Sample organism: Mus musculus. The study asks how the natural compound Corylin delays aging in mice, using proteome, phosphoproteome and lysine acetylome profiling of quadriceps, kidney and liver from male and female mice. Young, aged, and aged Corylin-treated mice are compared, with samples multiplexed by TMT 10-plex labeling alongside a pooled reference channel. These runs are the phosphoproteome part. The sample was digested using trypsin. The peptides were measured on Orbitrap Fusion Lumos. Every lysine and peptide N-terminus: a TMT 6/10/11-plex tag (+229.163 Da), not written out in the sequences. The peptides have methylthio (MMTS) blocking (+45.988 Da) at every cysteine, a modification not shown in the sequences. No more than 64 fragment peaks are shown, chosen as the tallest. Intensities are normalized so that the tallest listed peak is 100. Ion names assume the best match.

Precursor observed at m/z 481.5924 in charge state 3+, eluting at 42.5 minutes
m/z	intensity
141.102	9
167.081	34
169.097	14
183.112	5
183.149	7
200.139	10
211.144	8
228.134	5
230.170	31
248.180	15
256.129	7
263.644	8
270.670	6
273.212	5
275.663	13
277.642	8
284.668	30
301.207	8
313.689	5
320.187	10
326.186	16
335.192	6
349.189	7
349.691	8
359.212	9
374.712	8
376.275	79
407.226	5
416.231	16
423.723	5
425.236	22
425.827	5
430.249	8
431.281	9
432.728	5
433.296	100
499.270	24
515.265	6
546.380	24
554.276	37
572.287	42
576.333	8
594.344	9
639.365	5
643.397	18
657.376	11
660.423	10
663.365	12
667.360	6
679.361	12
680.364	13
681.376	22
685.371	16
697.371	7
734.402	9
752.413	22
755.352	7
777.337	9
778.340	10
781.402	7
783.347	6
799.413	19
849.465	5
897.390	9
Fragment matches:
y1 +K 376.275
y2 +G 433.296
y3 +L 546.380
y4 +N 660.423
y7^2 +S(+79.97)GL 499.270
b1 +E 359.212
b5 783.347
b6 +N 897.390
y4-NH3 643.397
b3-H3PO4 515.265
b4-H3PO4 572.287
b5-H3PO4 685.371
b6-H3PO4 799.413
a5 755.352
cleaved tag 230.170
Candidate: ESS(+79.97)GLNLGK
Posterior probability: 60%
Runners-up: ES(+79.97)SGLNLGK (40%)
The site of the modification is ambiguous.
Source protein: Myozenin-1 (Myoz1, Q9JK37)